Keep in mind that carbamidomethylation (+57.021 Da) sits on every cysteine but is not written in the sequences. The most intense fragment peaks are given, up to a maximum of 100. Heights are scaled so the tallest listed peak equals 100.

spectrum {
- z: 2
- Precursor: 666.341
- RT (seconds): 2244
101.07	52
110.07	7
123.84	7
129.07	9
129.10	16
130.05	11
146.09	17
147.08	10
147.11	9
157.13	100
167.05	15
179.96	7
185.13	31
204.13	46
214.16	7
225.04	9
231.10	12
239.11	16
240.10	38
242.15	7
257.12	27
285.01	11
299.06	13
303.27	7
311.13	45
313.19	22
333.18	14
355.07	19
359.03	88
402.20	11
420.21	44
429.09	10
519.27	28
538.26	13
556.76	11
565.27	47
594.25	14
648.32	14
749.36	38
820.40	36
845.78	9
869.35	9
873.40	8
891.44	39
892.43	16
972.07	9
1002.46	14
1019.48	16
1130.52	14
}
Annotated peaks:
* 157.13 = a2
* 101.07 = imm. Q
* 565.27 = y11-H2O^2
* 204.13 = y2
* 420.21 = y4
* 891.44 = y9
* 749.36 = y7
* 820.40 = y8
* 185.13 = b2
* 519.27 = y5
* 257.12 = int. QQ
* 313.19 = b3
* 129.10 = y1-H2O
* 648.32 = y6
* 1002.46 = y10-NH3
* 1130.52 = y11-NH3
* 333.18 = y3
* 231.10 = int. TE
* 402.20 = y4-H2O
* 147.11 = y1
* 242.15 = int. IQ
Best candidate: AIQQAATEVSEGK
Chance of being right: 99%
Molecular formula: C55H94N16O22
Share of listed intensity explained: 58%
Bond coverage: 11 of 12
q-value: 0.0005
Neutral mass: 1330.667 Da

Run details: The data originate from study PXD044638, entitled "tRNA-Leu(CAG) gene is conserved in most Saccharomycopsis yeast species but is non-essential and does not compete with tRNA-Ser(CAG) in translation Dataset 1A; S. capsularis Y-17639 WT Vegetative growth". Sampled organism(s): Saccharomycopsis capsularis. Cells scraped from plates, lysed and digested with LysC/trypsin using Preomics iST kit, with or without iST column fractionation; C18 nanoLC (60 or 180 min gradient) on Q Exactive, data-dependent top-12 HCD. The sample: strain: NRRL Y-17639; genotype: wild type; material: cells; medium: YPD agar; time: vegetative growth, 3 days. Proteolysis was carried out with trypsin. Mass spectrometer Q Exactive, fragmentation HCD.